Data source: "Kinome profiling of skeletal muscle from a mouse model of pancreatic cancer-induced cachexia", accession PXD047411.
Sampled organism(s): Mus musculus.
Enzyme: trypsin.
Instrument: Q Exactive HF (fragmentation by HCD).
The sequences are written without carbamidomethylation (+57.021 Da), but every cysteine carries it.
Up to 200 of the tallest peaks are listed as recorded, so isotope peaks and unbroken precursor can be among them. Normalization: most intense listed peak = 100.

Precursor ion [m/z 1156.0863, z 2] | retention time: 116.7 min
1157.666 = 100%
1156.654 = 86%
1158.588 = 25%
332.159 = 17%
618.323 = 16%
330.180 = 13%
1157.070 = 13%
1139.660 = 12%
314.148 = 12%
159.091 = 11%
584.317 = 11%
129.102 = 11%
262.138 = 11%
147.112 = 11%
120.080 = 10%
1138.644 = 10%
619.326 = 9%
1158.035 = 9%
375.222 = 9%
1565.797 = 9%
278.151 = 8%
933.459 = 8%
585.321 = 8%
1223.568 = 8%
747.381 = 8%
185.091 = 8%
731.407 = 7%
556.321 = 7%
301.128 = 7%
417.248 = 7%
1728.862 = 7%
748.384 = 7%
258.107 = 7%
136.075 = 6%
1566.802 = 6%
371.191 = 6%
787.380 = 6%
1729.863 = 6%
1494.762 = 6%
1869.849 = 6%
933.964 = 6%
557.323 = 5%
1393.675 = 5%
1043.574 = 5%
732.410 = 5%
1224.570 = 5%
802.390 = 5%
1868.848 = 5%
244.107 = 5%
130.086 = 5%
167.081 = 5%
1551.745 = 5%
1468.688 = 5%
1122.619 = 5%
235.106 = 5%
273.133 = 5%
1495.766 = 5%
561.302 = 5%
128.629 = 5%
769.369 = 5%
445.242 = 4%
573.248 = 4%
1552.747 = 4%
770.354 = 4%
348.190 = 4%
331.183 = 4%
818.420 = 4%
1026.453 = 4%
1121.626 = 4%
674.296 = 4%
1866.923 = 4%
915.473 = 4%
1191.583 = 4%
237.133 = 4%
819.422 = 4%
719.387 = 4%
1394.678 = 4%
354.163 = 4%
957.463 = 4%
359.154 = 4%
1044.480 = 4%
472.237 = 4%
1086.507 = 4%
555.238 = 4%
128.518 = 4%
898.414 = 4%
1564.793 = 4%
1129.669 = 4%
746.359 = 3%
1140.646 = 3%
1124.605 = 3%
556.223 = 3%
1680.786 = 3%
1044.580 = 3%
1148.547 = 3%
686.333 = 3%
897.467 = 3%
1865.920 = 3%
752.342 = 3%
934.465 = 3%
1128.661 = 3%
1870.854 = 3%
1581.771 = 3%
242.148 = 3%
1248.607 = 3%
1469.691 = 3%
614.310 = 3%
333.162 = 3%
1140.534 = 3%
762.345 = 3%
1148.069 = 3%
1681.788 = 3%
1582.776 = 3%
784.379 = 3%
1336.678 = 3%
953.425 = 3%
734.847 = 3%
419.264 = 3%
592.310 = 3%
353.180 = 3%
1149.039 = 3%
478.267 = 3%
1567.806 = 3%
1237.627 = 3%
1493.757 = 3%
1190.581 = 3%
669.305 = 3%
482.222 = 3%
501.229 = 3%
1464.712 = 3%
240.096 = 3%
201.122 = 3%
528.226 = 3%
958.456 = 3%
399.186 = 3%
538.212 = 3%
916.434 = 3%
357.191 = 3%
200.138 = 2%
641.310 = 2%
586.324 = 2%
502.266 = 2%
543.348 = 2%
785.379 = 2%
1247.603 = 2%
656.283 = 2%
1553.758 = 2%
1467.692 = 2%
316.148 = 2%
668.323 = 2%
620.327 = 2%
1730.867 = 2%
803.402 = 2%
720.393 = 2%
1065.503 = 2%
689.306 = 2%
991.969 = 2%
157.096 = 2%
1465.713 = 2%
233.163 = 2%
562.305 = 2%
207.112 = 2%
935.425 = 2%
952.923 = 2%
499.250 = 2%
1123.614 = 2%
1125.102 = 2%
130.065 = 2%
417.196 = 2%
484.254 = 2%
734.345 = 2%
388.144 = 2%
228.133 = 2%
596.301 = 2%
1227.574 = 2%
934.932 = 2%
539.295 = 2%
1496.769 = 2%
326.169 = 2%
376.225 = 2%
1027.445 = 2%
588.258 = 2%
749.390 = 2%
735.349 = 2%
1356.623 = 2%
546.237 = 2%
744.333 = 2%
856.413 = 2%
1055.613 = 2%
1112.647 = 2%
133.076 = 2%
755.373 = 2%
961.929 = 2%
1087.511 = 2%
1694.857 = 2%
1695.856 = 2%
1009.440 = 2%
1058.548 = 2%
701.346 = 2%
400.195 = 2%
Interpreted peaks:
147.112,y1
262.138,y2
375.222,y3
561.302,y4
618.323,y5
731.407,y6
1493.757,y13
1564.793,y14
235.106,b2
348.190,b3
584.317,b5
747.381,b6
818.420,b7
1190.581,b11
1467.692,b13
734.345,b13²⁺
129.102,y1-H2O
130.086,y1-NH3
330.180,b3-H2O
668.323,b12-H2O²⁺
207.112,a2
556.321,a5
719.387,a6
316.148,internal TVD
357.191,internal IGW
400.195,internal VHY
120.080,immonium F
136.075,immonium Y
159.091,immonium W
331.183,b3-H2O M+1
376.225,y3 M+1
557.323,a5 M+1
562.305,y4 M+1
585.321,b5 M+1
586.324,b5 M+2
619.326,y5 M+1
620.327,y5 M+2
720.393,a6 M+1
732.410,y6 M+1
734.847,b13²⁺ M+1
735.349,b13²⁺ M+2
748.384,b6 M+1
749.390,b6 M+2
819.422,b7 M+1
1191.583,b11 M+1
Best candidate: FSLVHYAGTVDYNIIGWLDK (confidence 99%)
Modifications: none; Precursor error: -4.5 ppm; Intensity explained: 24%; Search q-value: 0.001; From protein: Myosin-4 (Myh4, Q5SX39); Position in protein: 580-599; Taxon: Mus musculus; Peptide ends: one end was not made by the enzyme; Order taken from the database: F1-S2, V4-H5, G8-D11, Y12-N13